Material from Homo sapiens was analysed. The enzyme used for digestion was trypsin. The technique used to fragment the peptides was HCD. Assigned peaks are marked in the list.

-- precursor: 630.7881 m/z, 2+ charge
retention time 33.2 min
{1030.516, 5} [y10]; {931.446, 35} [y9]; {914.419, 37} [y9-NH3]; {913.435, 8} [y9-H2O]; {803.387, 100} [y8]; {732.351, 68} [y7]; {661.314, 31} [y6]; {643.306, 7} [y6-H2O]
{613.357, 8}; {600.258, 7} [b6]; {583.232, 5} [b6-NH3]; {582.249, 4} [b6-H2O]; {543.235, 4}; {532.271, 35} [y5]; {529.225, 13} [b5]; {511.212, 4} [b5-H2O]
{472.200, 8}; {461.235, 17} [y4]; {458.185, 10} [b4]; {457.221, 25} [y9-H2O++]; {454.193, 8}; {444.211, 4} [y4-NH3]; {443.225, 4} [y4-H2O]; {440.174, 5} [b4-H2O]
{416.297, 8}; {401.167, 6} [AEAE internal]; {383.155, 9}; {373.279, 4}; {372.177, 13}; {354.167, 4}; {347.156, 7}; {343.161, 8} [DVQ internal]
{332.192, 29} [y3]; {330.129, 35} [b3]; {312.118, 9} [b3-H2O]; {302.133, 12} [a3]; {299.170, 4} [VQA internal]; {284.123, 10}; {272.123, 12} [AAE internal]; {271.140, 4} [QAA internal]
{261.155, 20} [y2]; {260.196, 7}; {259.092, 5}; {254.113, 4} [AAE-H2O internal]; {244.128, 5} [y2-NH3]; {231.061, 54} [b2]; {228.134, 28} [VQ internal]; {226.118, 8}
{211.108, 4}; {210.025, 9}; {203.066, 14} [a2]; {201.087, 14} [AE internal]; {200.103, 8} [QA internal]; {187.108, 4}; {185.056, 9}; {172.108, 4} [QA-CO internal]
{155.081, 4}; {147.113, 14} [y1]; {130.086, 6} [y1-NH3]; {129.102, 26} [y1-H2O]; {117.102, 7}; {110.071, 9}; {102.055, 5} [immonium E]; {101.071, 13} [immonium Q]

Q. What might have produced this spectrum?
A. DDVQAAEAEANK [99%]

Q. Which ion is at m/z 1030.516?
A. At m/z 1030.516: y10, corresponding to the last 10 residues (VQAAEAEANK), charge 1+.

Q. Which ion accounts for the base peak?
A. The m/z 803.387 peak is y8, meaning the last 8 residues (AAEAEANK), charge 1+.

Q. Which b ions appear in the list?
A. b2, b3, b4, b5 and b6.